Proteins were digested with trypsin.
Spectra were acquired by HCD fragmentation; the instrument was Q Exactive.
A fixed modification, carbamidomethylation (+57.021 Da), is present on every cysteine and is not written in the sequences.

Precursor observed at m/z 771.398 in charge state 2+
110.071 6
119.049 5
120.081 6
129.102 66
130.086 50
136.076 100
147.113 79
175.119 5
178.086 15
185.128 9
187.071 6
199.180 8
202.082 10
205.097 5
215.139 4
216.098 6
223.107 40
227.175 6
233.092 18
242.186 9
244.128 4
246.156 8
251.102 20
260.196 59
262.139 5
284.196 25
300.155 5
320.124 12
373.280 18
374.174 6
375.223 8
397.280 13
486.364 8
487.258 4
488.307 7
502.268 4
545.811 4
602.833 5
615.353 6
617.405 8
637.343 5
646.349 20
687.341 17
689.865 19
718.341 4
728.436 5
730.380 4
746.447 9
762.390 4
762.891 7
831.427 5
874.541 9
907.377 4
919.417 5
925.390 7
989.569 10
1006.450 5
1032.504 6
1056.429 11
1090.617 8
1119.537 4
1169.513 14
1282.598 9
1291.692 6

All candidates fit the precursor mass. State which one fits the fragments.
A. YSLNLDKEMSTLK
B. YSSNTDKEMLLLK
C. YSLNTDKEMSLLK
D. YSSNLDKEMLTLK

Chosen: B (YSSNTDKEMLLLK). The counts of b and y ions that match are 7 for A, 19 for B, 9 for C and 10 for D.

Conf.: 99%
Peak labels:
129.102	y(1)-H2O
130.086	y(1)-NH3
136.076	immonium Y
147.113	y(1)
199.180	internal-LL-CO
202.082	internal-SN
216.098	internal-NT
223.107	a(2)
227.175	internal-LL
233.092	b(2)-H2O
242.186	y(2)-H2O
244.128	internal-DK
251.102	b(2)
260.196	y(2)
320.124	b(3)-H2O
373.280	y(3)
374.174	internal-EML
486.364	y(4)
487.258	internal-EMLL
502.268	internal-KEML
545.811	y(9)++
602.833	y(10)++
617.405	y(5)
637.343	y(11)-H2O++
646.349	y(11)++
689.865	y(12)++
728.436	y(6)-H2O
746.447	y(6)
762.390	precursor-H2O++
762.891	precursor-NH3++
874.541	y(7)
907.377	b(8)-H2O
925.390	b(8)
989.569	y(8)
1056.429	b(9)
1090.617	y(9)
1169.513	b(10)
1282.598	b(11)
1291.692	y(11)